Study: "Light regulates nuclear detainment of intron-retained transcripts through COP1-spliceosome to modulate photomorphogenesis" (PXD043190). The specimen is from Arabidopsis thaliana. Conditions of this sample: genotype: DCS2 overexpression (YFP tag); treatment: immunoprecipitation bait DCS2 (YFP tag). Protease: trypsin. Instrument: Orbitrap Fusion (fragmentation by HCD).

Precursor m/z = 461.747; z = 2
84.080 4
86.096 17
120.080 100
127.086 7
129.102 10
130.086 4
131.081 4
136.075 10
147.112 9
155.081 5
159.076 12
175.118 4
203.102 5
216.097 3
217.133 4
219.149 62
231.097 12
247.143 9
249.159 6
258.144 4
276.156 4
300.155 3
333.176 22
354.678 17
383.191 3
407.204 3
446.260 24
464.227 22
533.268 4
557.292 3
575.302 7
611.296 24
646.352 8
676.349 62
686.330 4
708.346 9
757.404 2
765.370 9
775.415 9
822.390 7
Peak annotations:
84.080	immonium K-NH3
86.096	immonium L/I
120.080	immonium F
129.102	y1-H2O
130.086	y1-NH3
147.112	y1
203.102	internal TE-CO
219.149	a2
231.097	internal TE
247.143	b2
258.144	y2-H2O
276.156	y2
300.155	internal EIG
333.176	y3
446.260	y4
557.292	y5-H2O
575.302	y5
676.349	y6
757.404	y7-H2O
775.415	y7
Proposed sequence: FVTEIGEK - secure, 99%
Mods: none
Elemental formula: C42H67N9O14
Bonds covered: 7 of 7
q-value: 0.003
Looks chimeric with: TGGPFGTMR, charge 2, m/z 462.22; its peaks: b2 159.076, y1 175.118, b3 216.097, y3 407.204, y4 464.227, y5 611.296, y6 708.346, y7 765.370, y8 822.390